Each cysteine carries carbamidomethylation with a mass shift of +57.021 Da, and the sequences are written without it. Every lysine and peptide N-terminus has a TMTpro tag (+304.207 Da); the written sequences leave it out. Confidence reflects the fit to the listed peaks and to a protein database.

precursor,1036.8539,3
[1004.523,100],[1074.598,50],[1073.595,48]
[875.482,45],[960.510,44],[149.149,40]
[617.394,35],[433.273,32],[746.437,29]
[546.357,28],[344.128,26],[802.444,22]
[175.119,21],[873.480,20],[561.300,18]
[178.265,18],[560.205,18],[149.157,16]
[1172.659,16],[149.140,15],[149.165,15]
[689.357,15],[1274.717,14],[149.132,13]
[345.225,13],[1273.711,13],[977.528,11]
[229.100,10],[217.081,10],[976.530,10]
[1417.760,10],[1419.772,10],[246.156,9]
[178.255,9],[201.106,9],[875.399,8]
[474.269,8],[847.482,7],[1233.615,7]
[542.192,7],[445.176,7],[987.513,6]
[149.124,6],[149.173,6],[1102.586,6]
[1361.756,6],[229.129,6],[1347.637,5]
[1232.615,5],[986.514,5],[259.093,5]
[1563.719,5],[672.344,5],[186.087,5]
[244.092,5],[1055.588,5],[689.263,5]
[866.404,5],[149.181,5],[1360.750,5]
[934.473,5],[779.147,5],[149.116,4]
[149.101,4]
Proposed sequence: QLAEEEPMDTDQGSTVLSAIQSEVAR (high)
Mods: only the fixed ones; Formula: C123[13C]7H215N33[15N]2O50S; Theoretical neutral mass: 3107.5253 Da; Precursor error: +4.7 ppm; Backbone bonds with an ion: 23 of 25; Source protein: Ubiquitin carboxyl-terminal hydrolase isozyme L5 (Uchl5, Q9WUP7); Location: 241-266; Taxon: Mus musculus; Order not shown by the fragments: P7-M8, T10-D11
Fragment annotation: b6 1004.523 | y10 isotope 1074.598 | y10 1073.595 | b5 875.482 | y9 960.510 | b3 617.394 | b1 433.273 | b4 746.437 | b2 546.357 | int(PMD) 344.128 | y7 802.444 | y1 175.119 | y8 873.480 | y5 561.300 | int(PMDTD) 560.205 | y11 1172.659 | y6 689.357 | y12 isotope 1274.717 | y3 345.225 | y12 1273.711 | a6 isotope 977.528 | int(PM) 229.100 | int(DT) 217.081 | a6 976.530 | y14 1417.760 | y2 246.156 | int(PM-CO) 201.106 | y4 474.269 | a5 847.482 | b8 isotope 1233.615 | int(PMDT) 445.176 | b6-H2O isotope 987.513 | y13 isotope 1361.756 | y2-NH3 229.129 | b9 1347.637 | b8 1232.615 | b6-H2O 986.514 | int(EE) 259.093 | b11 1563.719 | int(QG) 186.087 | int(DQ) 244.092 | y10-H2O 1055.588 | y13 1360.750

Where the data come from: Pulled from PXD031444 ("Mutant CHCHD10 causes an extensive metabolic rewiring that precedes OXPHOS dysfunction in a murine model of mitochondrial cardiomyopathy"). Sample source (organism): Mus musculus. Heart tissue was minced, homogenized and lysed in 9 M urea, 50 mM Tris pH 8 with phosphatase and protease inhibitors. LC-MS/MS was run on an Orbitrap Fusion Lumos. Experimental condition: material: heart. Digestion of the proteins employed trypsin. The instrument was Orbitrap Fusion Lumos, and the fragmentation method was HCD.